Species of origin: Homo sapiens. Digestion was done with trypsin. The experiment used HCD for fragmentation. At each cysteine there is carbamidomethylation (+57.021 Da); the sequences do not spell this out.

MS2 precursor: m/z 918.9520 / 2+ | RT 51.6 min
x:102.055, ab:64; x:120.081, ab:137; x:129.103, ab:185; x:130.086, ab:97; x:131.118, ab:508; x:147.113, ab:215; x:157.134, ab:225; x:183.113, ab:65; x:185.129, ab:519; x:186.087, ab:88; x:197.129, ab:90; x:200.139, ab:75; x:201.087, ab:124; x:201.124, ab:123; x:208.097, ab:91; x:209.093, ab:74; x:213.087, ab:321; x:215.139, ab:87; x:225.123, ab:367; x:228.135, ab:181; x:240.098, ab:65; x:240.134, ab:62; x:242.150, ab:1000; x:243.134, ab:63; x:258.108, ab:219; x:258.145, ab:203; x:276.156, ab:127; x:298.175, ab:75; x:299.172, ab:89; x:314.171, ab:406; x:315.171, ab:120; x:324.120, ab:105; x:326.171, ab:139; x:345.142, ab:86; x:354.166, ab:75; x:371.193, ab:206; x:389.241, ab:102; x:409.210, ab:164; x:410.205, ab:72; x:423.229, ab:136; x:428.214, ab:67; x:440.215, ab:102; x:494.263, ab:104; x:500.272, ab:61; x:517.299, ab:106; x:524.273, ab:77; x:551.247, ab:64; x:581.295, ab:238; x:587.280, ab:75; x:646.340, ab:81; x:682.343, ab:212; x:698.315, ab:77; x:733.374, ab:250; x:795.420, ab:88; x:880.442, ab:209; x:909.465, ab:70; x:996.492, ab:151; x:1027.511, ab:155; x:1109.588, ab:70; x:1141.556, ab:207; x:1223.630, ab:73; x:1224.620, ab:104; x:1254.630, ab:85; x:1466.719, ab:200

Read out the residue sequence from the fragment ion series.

The precursor appears at m/z 918.9520 with charge 2+; its neutral mass is 1835.889 Da.

The y-ion series, read from the C-terminus, with a start of 19.018 (water plus a proton):
y1 147.113: +128.095 = K
y2 276.156: +129.043 = E
y3 389.241: +113.085 = L/I
y4 517.299: +128.058 = Q
y5 646.340: +129.041 = E
y6 733.374: +87.034 = S
y7 880.442: +147.068 = F
y8 1027.511: +147.069 = F
y9 1141.556: +114.045 = N
y10 1254.630: +113.074 = L/I
y12 1466.719: +212.089 = possibly D + P
Interval from the last y ion to the full peptide (MH+): 370.18 = a stretch of undetermined residues

We read the b series from the N-terminus, starting from a proton (1.007):
b2 242.150: +241.143 = possibly L/I + Q
b3 371.193: +129.043 = E

Result: <241.143>E<212.089>LNFFSEQLEK, incomplete where a mass is shown. Leu and Ile weigh the same, so both are written L.

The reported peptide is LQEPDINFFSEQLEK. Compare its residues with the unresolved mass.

241.143 = LQ (calculated 241.143)
212.089 = PD (calculated 212.080)
The peptide's calculated mass is 1835.894 Da.

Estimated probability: 99%
Peak identities: E immonium 102.06 | F immonium 120.08 | y1-H2O 129.10 | y1-NH3 130.09 | y1 147.11 | b2-NH3 225.12 | b2 242.15 | y2-H2O 258.15 | y2 276.16 | internal PDI 326.17 | internal SEQ 345.14 | b3-NH3 354.17 | b3 371.19 | y3 389.24 | internal PDIN 440.22 | y4-NH3 500.27 | y4 517.30 | internal PDINF 587.28 | y5 646.34 | y6 733.37 | y7 880.44 | y8 1027.51 | y9 1141.56 | y10 1254.63 | y12 1466.72